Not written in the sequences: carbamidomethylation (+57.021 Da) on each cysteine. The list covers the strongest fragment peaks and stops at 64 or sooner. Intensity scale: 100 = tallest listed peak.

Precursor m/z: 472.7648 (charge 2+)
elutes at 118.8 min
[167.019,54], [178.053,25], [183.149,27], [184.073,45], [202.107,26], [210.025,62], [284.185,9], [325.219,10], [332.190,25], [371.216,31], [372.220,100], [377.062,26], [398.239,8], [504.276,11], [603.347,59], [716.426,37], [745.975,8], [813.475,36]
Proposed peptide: MPIVETVR
Confidence in the match: high, 99%
Modified residues: none | Chemical formula: C41H73N11O12S | Calculated monoisotopic mass: 943.5161 Da | Share of listed intensity explained: 25% | Bond coverage: 4 of 7 | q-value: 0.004 | From protein: Apolipoprotein A-I (APOA1, B5XBH3) | Residues: 184-191 | Precursor neutral mass: 943.515 Da
Ions assigned: 398.239 y7-H2O++, 504.276 y4+, 603.347 y5+, 716.426 y6+, 813.475 y7+

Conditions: Organism(s): Salmo salar. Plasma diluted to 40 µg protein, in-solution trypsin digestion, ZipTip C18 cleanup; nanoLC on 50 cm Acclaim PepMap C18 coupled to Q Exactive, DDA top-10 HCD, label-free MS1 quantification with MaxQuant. Conditions of this sample: material: blood plasma. Protease: trypsin. Spectrometer: Q Exactive.